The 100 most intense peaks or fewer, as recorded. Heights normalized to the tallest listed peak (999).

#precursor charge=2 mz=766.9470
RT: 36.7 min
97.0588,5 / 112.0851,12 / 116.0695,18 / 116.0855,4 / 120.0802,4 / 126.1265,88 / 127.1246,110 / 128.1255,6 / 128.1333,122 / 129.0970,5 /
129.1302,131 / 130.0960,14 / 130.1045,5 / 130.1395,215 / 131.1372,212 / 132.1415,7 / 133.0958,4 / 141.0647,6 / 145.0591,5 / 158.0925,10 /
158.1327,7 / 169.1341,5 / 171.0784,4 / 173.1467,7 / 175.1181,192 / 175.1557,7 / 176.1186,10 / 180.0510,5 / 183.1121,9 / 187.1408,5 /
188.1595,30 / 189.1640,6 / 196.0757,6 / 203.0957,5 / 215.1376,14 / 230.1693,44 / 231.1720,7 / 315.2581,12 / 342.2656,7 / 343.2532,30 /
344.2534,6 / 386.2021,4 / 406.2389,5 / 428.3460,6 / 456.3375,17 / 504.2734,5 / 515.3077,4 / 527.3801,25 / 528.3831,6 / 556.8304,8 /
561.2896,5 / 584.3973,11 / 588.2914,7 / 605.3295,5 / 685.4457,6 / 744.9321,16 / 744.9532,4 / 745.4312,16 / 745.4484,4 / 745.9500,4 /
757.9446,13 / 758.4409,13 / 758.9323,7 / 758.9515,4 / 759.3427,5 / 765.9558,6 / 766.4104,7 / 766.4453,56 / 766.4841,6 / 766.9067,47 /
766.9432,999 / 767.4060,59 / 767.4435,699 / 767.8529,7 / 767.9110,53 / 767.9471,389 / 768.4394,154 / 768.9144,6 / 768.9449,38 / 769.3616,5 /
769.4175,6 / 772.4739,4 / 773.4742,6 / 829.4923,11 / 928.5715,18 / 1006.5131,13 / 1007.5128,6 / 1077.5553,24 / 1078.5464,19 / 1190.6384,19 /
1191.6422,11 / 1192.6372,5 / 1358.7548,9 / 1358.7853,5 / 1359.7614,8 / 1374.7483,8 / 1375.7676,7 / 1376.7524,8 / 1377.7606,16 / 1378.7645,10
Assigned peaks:
| m/z | ion |
|---|---|
| 175.1181 | y(1) |
| 504.2734 | y(4) |
| 605.3295 | y(5) |
| 1006.5131 | y(10) |
| 1077.5553 | y(11) |
| 1190.6384 | y(12) |
| 343.2532 | b(1) |
| 456.3375 | b(2) |
| 527.3801 | b(3) |
| 584.3973 | b(4) |
| 685.4457 | b(5) |
| 772.4739 | b(6) |
| 829.4923 | b(7) |
| 928.5715 | b(8) |
| 1358.7853 | b(12) |
| 158.0925 | y(1)-NH3 |
| 386.2021 | y(3)-NH3 |
| 588.2914 | y(5)-NH3 |
| 315.2581 | a(1) |
| 428.3460 | a(2) |
| 757.9446 | precursor-H2O++ |
| 758.4409 | precursor-NH3++ |
| 766.9432 | precursor++ |
| 145.0591 | int SG |
| 215.1376 | int TI |
| 230.1693 | whole tag |
| 126.1265 | reporter ion |
| 127.1246 | reporter ion |
| 128.1255 | reporter ion |
| 128.1333 | reporter ion |
| 129.1302 | reporter ion |
| 130.1395 | reporter ion |
| 131.1372 | reporter ion |
| 132.1415 | reporter ion isotope |
| 231.1720 | whole tag isotope |
| 344.2534 | b(1) isotope |
| 528.3831 | b(3) isotope |
| 767.4435 | precursor++ isotope |
| 767.9471 | precursor++ 2nd isotope |
| 1007.5128 | y(10) isotope |
| 1191.6422 | y(12) isotope |
| 1192.6372 | y(12) 2nd isotope |
Best candidate: (+229.16)-LLAGTSGVTTIDR (confidence 99%)
Modifications: a TMT 6/10/11-plex tag on the N-terminus; Elemental formula: C63[13C]4H118N17[15N]O22; Calculated monoisotopic mass: 1531.8773 Da; Precursor error: +1.4 ppm; Measured neutral mass: 1531.879 Da; Order taken from the database: T10-D12

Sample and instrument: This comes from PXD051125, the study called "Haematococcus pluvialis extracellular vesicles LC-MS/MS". Conditions of this sample: organism: Haematococcus pluvialis; material: extracellular vesicles from culture medium; treatment: high light (350 µmol/m2/s) and sodium acetate (45 mM) stress; extract: exosome protein extraction kit, tryptic peptides; method: TMT labelling, HPLC fractionation, LC-MS/MS. Peptides were generated by digestion with trypsin.